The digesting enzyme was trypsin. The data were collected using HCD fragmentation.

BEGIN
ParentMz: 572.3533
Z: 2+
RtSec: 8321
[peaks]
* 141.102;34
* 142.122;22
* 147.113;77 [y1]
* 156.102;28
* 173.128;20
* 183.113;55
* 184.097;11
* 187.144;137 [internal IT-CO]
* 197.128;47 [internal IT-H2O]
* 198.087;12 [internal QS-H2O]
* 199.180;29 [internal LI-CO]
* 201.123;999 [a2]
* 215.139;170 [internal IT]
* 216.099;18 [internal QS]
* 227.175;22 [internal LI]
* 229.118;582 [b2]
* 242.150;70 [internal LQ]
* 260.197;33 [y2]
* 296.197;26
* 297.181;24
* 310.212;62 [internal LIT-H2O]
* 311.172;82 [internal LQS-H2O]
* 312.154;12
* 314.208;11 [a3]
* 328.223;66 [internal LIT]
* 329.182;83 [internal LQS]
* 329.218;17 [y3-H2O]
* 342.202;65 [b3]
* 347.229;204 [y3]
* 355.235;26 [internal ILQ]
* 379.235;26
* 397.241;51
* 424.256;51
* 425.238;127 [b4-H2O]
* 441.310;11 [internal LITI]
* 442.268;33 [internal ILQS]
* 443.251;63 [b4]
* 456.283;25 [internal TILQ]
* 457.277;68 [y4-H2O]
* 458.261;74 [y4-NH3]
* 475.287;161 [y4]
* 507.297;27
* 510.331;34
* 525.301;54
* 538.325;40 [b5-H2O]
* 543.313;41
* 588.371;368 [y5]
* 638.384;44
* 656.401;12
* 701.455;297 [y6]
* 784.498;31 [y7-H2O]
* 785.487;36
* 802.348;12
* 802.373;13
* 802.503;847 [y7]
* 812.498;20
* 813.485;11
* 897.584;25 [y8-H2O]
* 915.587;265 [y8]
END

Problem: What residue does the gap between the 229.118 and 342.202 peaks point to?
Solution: gap=113.084; residue=leucine or isoleucine (L/I); residue mass=113.084

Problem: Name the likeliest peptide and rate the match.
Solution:
* DLITILQSIK, probability 99%

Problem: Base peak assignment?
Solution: The ion at m/z 201.123 is a2, corresponding to the first 2 residues (DL), charge 1+, minus CO.

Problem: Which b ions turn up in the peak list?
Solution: b2, b3 and b4.

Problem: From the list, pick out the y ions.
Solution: y1, y2, y3, y4, y5, y6, y7 and y8.

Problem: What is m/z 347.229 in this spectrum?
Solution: It is y3 at m/z 347.229: the last 3 residues (SIK), charge 1+.